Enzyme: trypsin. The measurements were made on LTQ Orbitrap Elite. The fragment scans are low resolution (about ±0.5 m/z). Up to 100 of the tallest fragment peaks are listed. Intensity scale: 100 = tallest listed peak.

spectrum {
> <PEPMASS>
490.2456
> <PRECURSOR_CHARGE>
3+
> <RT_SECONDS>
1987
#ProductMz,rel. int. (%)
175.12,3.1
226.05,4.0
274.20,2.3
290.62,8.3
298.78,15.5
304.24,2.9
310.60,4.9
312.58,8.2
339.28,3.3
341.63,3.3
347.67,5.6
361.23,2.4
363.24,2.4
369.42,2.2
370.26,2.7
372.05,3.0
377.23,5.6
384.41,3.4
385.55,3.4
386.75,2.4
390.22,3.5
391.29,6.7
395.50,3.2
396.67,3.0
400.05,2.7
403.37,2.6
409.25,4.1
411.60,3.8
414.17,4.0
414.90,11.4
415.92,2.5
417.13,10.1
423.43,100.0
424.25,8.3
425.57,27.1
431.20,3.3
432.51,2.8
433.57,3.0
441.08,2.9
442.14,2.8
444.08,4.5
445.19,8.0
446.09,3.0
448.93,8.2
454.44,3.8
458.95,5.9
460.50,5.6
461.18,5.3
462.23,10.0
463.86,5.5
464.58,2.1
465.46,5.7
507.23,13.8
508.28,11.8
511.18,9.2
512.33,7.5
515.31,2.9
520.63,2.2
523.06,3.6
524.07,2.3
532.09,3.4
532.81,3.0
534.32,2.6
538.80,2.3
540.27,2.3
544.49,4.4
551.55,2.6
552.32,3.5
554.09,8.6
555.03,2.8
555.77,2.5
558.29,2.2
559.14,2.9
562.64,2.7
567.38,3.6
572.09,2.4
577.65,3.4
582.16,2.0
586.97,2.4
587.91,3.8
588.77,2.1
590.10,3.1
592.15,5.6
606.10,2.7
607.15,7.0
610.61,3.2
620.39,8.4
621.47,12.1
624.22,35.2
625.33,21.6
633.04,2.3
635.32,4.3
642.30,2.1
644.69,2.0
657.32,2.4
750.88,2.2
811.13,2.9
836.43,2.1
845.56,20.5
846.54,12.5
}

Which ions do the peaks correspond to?
507.23 = y(5), 620.39 = y(6), 845.56 = y(8), 423.43 = y(8)^2, 511.18 = b(4), 624.22 = b(5), 312.58 = b(5)^2, 425.57 = b(7)^2, 846.54 = y(8)+i

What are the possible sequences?
1) MHNQIPQITSDGK [probable]

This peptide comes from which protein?
ATP-dependent RNA helicase DDX1 (Ddx1, Q641Y8, Rattus norvegicus), residues 387 to 399.

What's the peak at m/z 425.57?
What appears at m/z 425.57 is b(7)^2, namely the first 7 residues (MHNQIPQ), charge 2+.

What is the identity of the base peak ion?
The signal at m/z 423.43 corresponds to y(8)^2, namely the last 8 residues (PQITSDGK), charge 2+.

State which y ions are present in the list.
y5, y6 and y8.